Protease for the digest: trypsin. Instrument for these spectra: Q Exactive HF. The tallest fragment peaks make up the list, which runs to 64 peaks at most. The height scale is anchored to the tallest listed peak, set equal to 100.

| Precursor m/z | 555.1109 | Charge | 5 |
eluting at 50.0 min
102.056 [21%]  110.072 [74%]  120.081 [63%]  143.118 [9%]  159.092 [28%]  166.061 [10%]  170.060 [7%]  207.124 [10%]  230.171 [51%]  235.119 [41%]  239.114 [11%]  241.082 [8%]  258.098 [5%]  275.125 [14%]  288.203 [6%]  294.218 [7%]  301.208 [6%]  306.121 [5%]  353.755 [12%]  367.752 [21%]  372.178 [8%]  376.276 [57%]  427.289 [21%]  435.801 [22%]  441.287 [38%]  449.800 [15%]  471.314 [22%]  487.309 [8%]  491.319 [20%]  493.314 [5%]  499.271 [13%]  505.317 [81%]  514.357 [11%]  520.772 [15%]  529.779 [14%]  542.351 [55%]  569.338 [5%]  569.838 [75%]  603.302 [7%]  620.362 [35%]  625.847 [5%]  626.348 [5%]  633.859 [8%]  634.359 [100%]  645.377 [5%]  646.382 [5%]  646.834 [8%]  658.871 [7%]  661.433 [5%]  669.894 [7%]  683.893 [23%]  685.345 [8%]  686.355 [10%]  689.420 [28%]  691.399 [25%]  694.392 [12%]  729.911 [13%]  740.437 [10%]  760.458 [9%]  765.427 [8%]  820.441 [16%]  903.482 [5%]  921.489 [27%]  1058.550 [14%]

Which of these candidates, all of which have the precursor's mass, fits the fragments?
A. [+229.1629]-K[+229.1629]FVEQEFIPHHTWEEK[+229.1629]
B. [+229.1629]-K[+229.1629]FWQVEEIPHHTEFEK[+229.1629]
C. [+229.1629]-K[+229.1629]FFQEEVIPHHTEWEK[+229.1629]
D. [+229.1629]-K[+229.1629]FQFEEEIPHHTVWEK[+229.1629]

Candidate C, [+229.1629]-K[+229.1629]FFQEEVIPHHTEWEK[+229.1629].

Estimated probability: 99%
Fragment annotation:
m/z 102.056: immonium E
m/z 110.072: immonium H
m/z 120.081: immonium F
m/z 159.092: immonium W
m/z 207.124: int(PH-CO)
m/z 230.171: intact tag
m/z 235.119: int(PH)
m/z 239.114: int(HT)
m/z 275.125: int(HH)
m/z 294.218: b1++
m/z 367.752: b2++
m/z 372.178: int(PHH)
m/z 376.276: y1
m/z 441.287: b3++
m/z 487.309: y2-H2O
m/z 505.317: y2
m/z 520.772: y6-H2O++
m/z 529.779: y6++
m/z 569.838: b5++
m/z 625.847: b6-NH3++
m/z 626.348: b6-NH3++ M+1
m/z 634.359: b6++
m/z 646.834: y8++
m/z 683.893: b7++
m/z 691.399: y3
m/z 740.437: b8++
m/z 820.441: y4
m/z 903.482: y5-H2O
m/z 921.489: y5
m/z 1058.550: y6